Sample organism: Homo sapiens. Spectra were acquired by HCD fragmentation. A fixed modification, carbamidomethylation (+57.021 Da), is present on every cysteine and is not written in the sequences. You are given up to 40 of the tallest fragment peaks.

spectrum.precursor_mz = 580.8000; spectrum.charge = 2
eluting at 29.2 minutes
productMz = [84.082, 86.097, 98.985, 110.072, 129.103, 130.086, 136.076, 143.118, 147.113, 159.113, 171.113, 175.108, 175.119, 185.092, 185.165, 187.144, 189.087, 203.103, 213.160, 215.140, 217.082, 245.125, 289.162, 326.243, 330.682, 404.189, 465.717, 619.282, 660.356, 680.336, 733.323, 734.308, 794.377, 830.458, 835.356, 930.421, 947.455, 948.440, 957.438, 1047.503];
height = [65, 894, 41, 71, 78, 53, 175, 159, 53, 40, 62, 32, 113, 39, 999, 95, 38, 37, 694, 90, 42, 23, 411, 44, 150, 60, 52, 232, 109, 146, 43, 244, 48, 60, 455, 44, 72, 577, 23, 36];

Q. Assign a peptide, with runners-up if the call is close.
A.
1. LVLTDSQN[Deamidated]NR (98%)

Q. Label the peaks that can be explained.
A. 175.119 -> y1 +R, 289.162 -> y2 +N, 404.189 -> y3 +N[Deamidated], 619.282 -> y5 +SQ, 734.308 -> y6 +D, 835.356 -> y7 +T, 948.440 -> y8 +L, 1047.503 -> y9 +V, 213.160 -> b2 +LV, 326.243 -> b3 +L, 930.421 -> y8-H2O, 465.717 -> y8-H2O++, 185.165 -> a2, 187.144 -> internal LT-CO, 189.087 -> internal TD-CO, 215.140 -> internal LT, 217.082 -> internal TD, 86.097 -> Imm-L/I